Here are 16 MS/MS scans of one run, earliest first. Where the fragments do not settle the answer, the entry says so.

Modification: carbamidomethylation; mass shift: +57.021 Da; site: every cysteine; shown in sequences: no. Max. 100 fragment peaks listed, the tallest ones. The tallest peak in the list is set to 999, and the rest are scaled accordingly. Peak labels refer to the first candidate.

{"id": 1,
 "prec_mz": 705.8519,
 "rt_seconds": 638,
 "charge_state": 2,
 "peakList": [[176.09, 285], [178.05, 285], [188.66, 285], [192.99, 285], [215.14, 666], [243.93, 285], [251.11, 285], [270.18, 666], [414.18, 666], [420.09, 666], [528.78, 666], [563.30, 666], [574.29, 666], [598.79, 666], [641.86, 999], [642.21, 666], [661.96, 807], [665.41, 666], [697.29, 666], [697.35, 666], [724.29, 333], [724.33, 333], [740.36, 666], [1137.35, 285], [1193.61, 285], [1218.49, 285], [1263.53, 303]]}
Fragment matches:
b2+	215.14
y5+	574.29
y11++	598.79
parent-NH3++	697.35
b7+	724.33
ID: LTADHDALDVANR (0.90)
Formula: C58H95N19O22
Error: -0.5 ppm
Bonds covered: 3 of 12
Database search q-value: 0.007

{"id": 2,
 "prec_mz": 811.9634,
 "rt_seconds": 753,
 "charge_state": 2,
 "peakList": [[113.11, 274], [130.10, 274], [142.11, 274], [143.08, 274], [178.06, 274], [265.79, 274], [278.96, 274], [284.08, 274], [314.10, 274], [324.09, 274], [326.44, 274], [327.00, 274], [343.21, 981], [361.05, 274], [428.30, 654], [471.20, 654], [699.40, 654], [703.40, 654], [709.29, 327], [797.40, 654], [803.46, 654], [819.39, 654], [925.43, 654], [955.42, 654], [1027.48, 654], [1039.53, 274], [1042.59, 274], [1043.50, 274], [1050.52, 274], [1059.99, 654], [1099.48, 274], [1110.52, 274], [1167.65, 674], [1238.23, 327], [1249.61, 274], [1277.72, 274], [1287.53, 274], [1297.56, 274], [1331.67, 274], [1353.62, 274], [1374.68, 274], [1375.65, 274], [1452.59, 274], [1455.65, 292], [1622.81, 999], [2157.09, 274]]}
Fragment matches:
b2+	143.08
b7+	699.40
b14++	703.40
parent-NH3++	803.46
y10+	1039.53
y11+	1167.65
ID: AASIIKDAAEHGLKAK (0.90)
Formula: C71H123N21O22
Error: -1.8 ppm
Bonds covered: 5 of 15
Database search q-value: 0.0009

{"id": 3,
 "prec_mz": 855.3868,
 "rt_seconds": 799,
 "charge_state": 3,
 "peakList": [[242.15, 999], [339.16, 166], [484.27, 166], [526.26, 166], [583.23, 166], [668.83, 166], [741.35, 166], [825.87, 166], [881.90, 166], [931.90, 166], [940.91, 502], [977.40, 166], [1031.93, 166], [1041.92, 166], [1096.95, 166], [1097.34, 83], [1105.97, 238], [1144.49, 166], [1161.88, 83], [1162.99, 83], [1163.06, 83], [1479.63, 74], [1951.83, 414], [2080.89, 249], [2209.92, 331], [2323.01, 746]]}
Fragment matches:
b2+	242.15
b4+	484.27
y15++	825.87
y17-H2O++	931.90
y17++	940.91
y19-H2O++	1031.93
y20-NH3++	1096.95
y13+	1479.63
y18+	1951.83
y19+	2080.89
y20+	2209.92
y21+	2323.01
ID: LQLEEATENGDEEDDSAEQVSKK (0.90)
Formula: C103H166N28O48
Error: -0.9 ppm
Bonds covered: 7 of 22
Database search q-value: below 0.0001

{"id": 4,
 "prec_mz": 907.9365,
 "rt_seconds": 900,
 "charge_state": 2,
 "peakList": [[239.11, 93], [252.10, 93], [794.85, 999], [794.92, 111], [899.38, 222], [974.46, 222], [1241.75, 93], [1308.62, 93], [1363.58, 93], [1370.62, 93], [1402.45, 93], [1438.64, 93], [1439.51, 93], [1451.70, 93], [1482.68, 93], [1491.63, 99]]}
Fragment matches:
y15++	794.85
y10+	974.46
y13+	1363.58
b14+	1482.68
y14+	1491.63
ID: LLPQEMEANNSSPAASR (0.90)
Formula: C74H123N23O28S
Error: -2.4 ppm
Bonds covered: 5 of 16
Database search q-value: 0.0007

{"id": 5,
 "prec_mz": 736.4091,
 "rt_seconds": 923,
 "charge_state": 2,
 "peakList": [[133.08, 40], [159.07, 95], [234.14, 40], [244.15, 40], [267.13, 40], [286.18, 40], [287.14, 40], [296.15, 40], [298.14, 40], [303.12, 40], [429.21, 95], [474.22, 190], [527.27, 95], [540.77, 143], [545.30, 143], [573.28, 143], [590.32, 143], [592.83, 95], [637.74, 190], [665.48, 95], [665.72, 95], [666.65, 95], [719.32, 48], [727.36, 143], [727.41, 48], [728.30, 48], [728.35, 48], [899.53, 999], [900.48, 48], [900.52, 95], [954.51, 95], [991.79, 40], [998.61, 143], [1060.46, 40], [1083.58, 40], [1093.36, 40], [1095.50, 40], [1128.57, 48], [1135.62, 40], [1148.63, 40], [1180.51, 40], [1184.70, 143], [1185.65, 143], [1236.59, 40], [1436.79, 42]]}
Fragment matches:
b5+	474.22
b6+	573.28
y5+	590.32
y11++	592.83
parent-H2O++	727.41
y8+	899.53
y9+	998.61
ID: SSIGEVPIVASEKR (0.90)
Formula: C63H110N18O22
Error: -0.4 ppm
Bonds covered: 4 of 13
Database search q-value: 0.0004

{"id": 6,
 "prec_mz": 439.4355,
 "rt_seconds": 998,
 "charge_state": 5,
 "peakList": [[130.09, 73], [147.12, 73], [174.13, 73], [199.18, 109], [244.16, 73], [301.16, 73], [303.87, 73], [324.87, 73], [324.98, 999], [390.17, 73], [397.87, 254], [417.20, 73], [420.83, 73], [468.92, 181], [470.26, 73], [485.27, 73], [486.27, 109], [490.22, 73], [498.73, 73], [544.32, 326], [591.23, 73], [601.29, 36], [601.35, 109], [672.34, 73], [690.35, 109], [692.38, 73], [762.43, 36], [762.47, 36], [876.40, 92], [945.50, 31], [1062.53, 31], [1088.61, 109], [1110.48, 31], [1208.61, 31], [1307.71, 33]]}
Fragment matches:
y1+	147.12
a3+	244.16
y12+++	468.92
b5+	470.26
y8-NH3++	490.22
y8++	498.73
b7-H2O+	672.34
b7+	690.35
y10+	1208.61
y11+	1307.71
ID: SIAPTYGVPVVLHTDHCAKK (0.90)
Formula: C98H157N27O28S
Error: -0.0 ppm
Bonds covered: 7 of 19
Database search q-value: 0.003

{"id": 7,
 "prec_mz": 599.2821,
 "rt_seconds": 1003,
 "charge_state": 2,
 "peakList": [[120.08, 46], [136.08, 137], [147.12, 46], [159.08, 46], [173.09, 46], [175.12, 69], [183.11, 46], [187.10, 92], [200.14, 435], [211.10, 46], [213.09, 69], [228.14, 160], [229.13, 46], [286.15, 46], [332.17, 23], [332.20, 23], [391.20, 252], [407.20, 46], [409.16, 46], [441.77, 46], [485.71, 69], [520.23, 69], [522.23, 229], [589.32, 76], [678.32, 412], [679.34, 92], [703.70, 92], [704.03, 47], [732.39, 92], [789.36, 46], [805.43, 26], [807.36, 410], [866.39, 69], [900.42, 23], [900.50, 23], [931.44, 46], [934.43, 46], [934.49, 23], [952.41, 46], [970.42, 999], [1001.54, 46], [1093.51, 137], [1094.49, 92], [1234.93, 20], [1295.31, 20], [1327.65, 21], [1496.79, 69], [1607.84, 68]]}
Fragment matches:
imm. Y	136.08
y1+	175.12
a2+	200.14
b2-NH3+	211.10
b2+	228.14
b3+	391.20
y3+	407.20
y8++	485.71
b4+	520.23
y4+	522.23
y6+	678.32
y7-H2O+	789.36
y7+	807.36
y8-H2O+	952.41
y8+	970.42
ID: NLYEGVDMTR (0.99)
Formula: C50H80N14O18S
Error: +0.1 ppm
Bonds covered: 6 of 9
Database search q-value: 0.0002

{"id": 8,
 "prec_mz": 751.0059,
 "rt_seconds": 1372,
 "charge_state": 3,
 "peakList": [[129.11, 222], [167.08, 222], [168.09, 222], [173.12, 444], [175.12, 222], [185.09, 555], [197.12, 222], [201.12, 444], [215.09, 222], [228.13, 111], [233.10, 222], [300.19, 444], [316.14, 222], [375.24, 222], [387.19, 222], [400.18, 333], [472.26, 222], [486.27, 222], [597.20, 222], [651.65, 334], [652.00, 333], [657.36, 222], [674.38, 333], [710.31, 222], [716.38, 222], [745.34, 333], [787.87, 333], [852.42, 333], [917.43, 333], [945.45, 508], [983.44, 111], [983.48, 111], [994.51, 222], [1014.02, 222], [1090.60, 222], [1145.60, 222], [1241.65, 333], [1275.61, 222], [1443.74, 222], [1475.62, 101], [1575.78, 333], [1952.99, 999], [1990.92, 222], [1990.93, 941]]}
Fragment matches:
y3-NH3+	300.19
int. KDKN	486.27
y6-NH3+	657.36
y6+	674.38
parent-NH3+++	745.34
y13++	787.87
y14++	852.42
y16++	945.45
y10+	1241.65
y12+	1443.74
y17+	1990.93
ID: EMTGEEMMAFYEKDKNLGK (0.90)
Formula: C96H151N23O33S3
Error: -2.1 ppm
Bonds covered: 7 of 18
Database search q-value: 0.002

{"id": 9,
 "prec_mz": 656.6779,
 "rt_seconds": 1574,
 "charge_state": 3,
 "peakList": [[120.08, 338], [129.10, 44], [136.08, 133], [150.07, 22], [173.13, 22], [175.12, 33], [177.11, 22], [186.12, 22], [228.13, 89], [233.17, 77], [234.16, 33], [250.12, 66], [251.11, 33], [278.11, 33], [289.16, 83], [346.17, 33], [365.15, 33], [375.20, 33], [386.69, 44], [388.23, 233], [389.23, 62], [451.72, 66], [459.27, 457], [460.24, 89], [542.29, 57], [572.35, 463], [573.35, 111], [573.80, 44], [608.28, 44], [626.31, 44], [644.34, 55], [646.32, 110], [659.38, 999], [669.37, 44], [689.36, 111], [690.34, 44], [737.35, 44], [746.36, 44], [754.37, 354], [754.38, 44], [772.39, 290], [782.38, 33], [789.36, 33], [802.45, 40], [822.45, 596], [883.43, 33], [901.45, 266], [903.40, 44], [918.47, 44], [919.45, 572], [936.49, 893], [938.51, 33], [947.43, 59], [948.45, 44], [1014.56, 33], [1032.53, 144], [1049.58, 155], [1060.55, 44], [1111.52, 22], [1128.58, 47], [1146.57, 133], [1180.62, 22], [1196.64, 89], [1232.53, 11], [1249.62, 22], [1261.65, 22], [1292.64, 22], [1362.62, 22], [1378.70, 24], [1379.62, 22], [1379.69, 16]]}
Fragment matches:
imm. F	120.08
imm. Y	136.08
y1+	175.12
y2+	289.16
int. NYS	365.15
int. FIN	375.20
b7++	386.69
y3+	388.23
b8-NH3++	451.72
y4+	459.27
y8-NH3++	460.24
y5+	572.35
b10++	573.80
b6-H2O+	626.31
b6+	644.34
b11-H2O++	646.32
y6+	659.38
b12-NH3++	690.34
b7-H2O+	754.37
b7+	772.39
b14-NH3++	782.38
y7+	822.45
b8-H2O+	901.45
y8-H2O+	918.47
b8+	919.45
y8+	936.49
b9+	1032.53
y9+	1049.58
b10-H2O+	1128.58
b10+	1146.57
y10+	1196.64
b12-NH3+	1379.62
ID: ETKDGLQFINYSLAVNR (0.99)
Formula: C87H138N24O28
Error: +0.3 ppm
Bonds covered: 11 of 16
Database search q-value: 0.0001

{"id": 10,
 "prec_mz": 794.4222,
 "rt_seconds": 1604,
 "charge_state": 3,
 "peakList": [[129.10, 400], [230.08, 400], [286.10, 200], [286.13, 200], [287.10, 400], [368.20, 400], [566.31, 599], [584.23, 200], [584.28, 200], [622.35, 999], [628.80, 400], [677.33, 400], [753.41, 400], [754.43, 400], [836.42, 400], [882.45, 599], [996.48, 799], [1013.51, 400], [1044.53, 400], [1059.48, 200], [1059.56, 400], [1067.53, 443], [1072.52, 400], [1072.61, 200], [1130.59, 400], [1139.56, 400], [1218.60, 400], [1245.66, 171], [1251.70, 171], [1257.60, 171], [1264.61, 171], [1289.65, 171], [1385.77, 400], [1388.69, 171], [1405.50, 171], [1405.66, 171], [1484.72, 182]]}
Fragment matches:
b2++	129.10
y7-H2O++	368.20
b12++	622.35
y7+	753.41
y8+	882.45
y9+	996.48
b10+	1059.56
y10+	1067.53
b11+	1130.59
b14+	1385.77
ID: KKIEESASSVALAANEFATSLSK (0.90)
Formula: C103H173N27O37
Error: -1.6 ppm
Bonds covered: 8 of 22
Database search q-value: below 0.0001

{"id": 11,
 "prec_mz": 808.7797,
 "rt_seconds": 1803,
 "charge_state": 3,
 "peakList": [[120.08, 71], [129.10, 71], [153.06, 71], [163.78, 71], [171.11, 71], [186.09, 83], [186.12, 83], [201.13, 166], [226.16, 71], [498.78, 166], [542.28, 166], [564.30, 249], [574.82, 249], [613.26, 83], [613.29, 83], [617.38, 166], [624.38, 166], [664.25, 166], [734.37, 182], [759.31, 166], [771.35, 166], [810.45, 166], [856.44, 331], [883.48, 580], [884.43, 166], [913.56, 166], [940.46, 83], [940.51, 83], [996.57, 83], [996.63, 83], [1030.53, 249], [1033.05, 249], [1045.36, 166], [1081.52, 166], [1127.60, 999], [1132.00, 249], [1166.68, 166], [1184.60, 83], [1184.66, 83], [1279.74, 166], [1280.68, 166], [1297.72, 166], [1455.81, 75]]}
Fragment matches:
y1-H2O+	129.10
a2+	201.13
b9++	498.78
y11++	564.30
b8+	883.48
b9+	996.57
y10+	1030.53
y11+	1127.60
b11+	1184.66
b12-H2O+	1279.74
b12+	1297.72
ID: EVGKENLILTSLPSAVTEADIPK (0.60)

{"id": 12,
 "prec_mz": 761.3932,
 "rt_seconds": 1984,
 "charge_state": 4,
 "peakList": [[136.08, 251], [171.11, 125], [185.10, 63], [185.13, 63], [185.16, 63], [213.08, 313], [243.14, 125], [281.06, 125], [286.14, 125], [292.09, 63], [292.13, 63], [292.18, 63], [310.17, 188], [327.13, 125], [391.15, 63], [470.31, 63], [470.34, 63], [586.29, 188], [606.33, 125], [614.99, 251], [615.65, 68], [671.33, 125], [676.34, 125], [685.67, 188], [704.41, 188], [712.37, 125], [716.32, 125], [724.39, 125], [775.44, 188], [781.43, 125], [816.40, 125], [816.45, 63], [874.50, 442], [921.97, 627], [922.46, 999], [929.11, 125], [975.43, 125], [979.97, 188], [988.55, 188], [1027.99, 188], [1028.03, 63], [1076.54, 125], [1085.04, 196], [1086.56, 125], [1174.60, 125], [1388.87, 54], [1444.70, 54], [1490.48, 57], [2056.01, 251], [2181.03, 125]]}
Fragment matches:
imm. Y	136.08
y2+	310.17
int. NPD	327.13
y4+	586.29
y15+++	614.99
y17+++	685.67
b6+	704.41
b7+	775.44
b8+	874.50
y15++	921.97
b9+	988.55
y17++	1027.99
y18-NH3++	1076.54
y18++	1085.04
ID: IKESFVAVNPDPDATDRFVLLEEFYK (0.60)

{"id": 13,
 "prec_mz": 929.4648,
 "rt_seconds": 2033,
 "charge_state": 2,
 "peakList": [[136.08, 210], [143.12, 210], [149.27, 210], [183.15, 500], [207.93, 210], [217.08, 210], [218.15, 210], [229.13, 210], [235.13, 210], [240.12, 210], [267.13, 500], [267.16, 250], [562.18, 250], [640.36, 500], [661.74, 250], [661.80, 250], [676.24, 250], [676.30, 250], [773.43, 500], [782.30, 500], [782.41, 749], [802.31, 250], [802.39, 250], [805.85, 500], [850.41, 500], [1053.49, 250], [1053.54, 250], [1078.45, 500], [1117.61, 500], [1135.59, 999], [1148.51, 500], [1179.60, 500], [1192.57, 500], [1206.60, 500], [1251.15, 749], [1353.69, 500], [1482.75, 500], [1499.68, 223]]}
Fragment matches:
imm. Y	136.08
y2+	218.15
y15++	782.41
y11+	1135.59
y12+	1206.60
y13+	1353.69
ID: YMPIFASCLTNLAGTAK (0.90)
Formula: C83H132N20O24S2
Error: -0.8 ppm
Bonds covered: 5 of 16
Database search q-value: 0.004

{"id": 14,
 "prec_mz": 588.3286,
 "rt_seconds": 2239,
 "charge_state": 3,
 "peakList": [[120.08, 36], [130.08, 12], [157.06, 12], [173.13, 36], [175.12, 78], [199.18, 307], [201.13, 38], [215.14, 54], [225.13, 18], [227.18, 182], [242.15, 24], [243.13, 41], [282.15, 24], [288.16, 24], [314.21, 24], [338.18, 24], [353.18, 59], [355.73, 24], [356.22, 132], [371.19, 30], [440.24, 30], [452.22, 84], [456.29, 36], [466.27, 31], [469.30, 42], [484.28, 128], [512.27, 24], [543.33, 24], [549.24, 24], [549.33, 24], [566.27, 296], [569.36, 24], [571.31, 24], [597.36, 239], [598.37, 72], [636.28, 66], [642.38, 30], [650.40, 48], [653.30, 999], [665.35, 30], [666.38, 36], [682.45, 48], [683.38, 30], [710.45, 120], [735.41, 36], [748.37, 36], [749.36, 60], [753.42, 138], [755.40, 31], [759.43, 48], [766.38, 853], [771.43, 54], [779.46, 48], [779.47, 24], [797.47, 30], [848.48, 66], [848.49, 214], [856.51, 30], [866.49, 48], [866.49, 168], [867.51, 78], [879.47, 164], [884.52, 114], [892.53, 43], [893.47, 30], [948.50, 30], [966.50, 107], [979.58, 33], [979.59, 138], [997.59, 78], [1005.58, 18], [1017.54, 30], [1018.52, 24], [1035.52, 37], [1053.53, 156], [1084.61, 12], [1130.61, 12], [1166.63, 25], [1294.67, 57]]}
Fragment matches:
y1+	175.12
a2+	199.18
b2+	227.18
int. LSS	288.16
int. SLL	314.21
y2+	338.18
b3+	356.22
y7++	440.24
y3+	452.22
b4+	469.30
y4-NH3+	549.24
y4+	566.27
b6+	597.36
y5-NH3+	636.28
y5+	653.30
a7+	682.45
b7+	710.45
y6-H2O+	748.37
y6-NH3+	749.36
y6+	766.38
b8-H2O+	779.47
b8+	797.47
a9+	856.51
b9-H2O+	866.49
y7+	879.47
b9+	884.52
y8-H2O+	948.50
y8+	966.50
b10-H2O+	979.59
b10+	997.59
y9-H2O+	1035.52
y9+	1053.53
y10+	1166.63
y12+	1294.67
ID: ILEIGALSSLLSNNYR (0.99)
Formula: C78H131N21O25
Error: +0.8 ppm
Bonds covered: 13 of 15
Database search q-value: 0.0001

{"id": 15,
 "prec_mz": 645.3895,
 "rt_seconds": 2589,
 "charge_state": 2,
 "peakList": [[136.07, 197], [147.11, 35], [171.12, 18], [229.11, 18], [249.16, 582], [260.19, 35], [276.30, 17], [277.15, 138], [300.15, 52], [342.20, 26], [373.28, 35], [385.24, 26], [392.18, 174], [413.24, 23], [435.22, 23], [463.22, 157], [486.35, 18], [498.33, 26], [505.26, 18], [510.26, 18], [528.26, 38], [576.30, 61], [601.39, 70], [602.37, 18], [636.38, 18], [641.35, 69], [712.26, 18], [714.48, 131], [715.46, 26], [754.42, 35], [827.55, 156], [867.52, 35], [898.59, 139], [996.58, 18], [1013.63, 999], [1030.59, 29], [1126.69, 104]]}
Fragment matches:
imm. Y	136.07
y1+	147.11
a2+	249.16
y2+	260.19
b2+	277.15
int. IDA	300.15
y3+	373.28
b3+	392.18
a4+	435.22
b4+	463.22
b5+	576.30
y5+	601.39
parent-H2O++	636.38
y6+	714.48
y7+	827.55
y8+	898.59
y9+	1013.63
b9+	1030.59
y10+	1126.69
ID: YIDALIDLLLK (0.99)
Formula: C62H104N12O17
Error: +0.2 ppm
Bonds covered: 9 of 10
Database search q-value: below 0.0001

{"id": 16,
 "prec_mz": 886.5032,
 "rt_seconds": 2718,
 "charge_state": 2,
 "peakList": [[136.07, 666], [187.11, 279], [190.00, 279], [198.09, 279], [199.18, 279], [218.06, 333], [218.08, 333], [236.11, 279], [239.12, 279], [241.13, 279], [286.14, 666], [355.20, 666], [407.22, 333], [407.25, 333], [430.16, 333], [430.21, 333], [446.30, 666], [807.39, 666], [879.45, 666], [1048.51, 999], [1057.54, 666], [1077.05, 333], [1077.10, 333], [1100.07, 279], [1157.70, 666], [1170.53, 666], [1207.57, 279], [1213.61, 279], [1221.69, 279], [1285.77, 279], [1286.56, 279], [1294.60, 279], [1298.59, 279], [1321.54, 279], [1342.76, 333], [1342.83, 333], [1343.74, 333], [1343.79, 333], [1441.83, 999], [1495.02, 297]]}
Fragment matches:
b2+	218.06
b4+	430.21
y4+	446.30
y11+	1157.70
b12+	1213.61
y12+	1285.77
y13+	1342.76
y14+	1441.83
ID: GCIVGQDLAVLSLSIVK (0.90)
Formula: C78H138N20O24S
Error: +0.3 ppm
Bonds covered: 7 of 16
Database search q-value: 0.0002

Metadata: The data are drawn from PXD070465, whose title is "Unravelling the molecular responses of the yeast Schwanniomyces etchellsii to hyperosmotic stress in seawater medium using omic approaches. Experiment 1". The sample: organism: Schwanniomyces etchellsii; strain: CECT 11406; material: yeast cells. Enzyme used for proteolysis: trypsin. The peptides were measured on TripleTOF 6600+.